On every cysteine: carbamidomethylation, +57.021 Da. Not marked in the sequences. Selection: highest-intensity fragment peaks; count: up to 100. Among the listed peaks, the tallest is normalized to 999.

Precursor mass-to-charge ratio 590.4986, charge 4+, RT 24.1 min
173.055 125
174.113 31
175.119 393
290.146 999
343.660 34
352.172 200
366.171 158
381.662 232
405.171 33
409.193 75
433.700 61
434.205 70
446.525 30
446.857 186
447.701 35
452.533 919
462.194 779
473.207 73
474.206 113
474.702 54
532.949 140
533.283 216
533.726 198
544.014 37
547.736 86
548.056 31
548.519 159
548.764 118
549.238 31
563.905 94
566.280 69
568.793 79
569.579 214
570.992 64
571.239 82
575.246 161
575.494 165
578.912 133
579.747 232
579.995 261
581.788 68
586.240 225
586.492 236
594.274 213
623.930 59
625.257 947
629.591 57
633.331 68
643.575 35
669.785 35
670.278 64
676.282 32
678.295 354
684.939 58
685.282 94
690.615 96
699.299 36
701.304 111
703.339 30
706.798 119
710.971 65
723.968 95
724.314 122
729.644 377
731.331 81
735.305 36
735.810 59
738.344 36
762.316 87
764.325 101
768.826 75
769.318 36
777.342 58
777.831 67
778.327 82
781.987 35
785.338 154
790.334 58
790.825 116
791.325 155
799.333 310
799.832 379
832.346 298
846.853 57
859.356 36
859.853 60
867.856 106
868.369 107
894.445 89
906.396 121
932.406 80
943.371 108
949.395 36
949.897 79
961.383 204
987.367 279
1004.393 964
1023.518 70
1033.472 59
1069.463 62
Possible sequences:
- [Carbamyl]-EGSRPMMGDHRDGQHYGDDR, very high
Backbone bonds with an ion: 14 of 19; Observed mass: 2357.965 Da
Fragment annotation: 175.119 is y1, 290.146 is y2, 405.171 is y3, 462.194 is y4, 625.257 is y5, 762.316 is y6, 381.662 is y6^2, 474.206 is y8^2, 678.295 is y11^2, 452.533 is y11^3, 735.810 is y12^2, 764.325 is y13^2, 629.591 is y16^3, 729.644 is y19^3, 173.055 is b1, 473.207 is b4, 701.304 is b6, 832.346 is b7, 1004.393 is b9, 706.798 is b12^2, 735.305 is b13^2, 799.333 is b14^2, 867.856 is b15^2, 578.912 is b15^3, 949.395 is b16^2, 690.615 is b18^3, 669.785 is y11-NH3^2, 987.367 is b9-NH3, 790.334 is b14-H2O^2, 790.825 is b14-NH3^2, 859.356 is b15-NH3^2, 586.240 is prec-NH3^4, 409.193 is int DHR, 586.492 is prec-NH3^4 iso1, 791.325 is b14-NH3^2 iso1, 799.832 is b14^2 iso1, 859.853 is b15-NH3^2 iso1, 949.897 is b16^2 iso1

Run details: This one is from Homo sapiens. Sample details: strain: U2OS; treatment: hydroxyurea; time: 24 h; extract: His10-SUMO-2 conjugate purification (denaturing). Cleaved with trypsin. Fragmentation was done with HCD.